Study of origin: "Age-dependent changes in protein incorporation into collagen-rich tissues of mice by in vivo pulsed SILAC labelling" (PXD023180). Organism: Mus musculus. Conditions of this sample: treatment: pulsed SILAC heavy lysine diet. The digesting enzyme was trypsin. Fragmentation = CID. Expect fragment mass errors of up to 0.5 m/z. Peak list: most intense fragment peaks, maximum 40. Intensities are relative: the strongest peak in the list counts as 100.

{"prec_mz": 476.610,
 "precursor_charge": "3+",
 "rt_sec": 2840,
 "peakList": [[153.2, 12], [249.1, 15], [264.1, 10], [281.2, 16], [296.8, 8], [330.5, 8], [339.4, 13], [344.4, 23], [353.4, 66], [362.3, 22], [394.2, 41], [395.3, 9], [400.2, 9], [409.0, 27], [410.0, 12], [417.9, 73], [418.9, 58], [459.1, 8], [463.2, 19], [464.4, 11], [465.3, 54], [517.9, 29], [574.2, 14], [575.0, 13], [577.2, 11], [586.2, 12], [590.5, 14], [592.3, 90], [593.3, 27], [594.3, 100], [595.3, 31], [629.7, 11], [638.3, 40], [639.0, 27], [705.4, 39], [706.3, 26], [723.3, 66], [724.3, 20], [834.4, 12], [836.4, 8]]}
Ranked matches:
* NK(+6.02)LTELEEALQK(+6.02) (prob. 0.99)
Elemental formula: C49[13C]12H106N16O22; Calculated mass: 1426.8070 Da; Cleavages seen: 9 of 11; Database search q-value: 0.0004; From protein: Keratin, type II cytoskeletal 5 (Krt5, Q922U2); Organism: Mus musculus; Observed mass: 1426.808 Da
Interpreted peaks:
* 153.2 = y(1)
* 281.2 = y(2)
* 394.2 = y(3)
* 465.3 = y(4)
* 594.3 = y(5)
* 723.3 = y(6)
* 836.4 = y(7)
* 590.5 = y(10)^2
* 249.1 = b(2)
* 463.2 = b(4)
* 592.3 = b(5)
* 296.8 = b(5)^2
* 705.4 = b(6)
* 353.4 = b(6)^2
* 834.4 = b(7)
* 417.9 = b(7)^2
* 517.9 = b(9)^2
* 638.3 = b(11)^2
* 264.1 = y(2)-NH3
* 362.3 = y(6)^2 or b(3)
* 574.2 = b(10)^2 or b(5)-H2O
* 395.3 = y(3) M+1
* 593.3 = b(5) M+1
* 595.3 = y(5) M+1
* 724.3 = y(6) M+1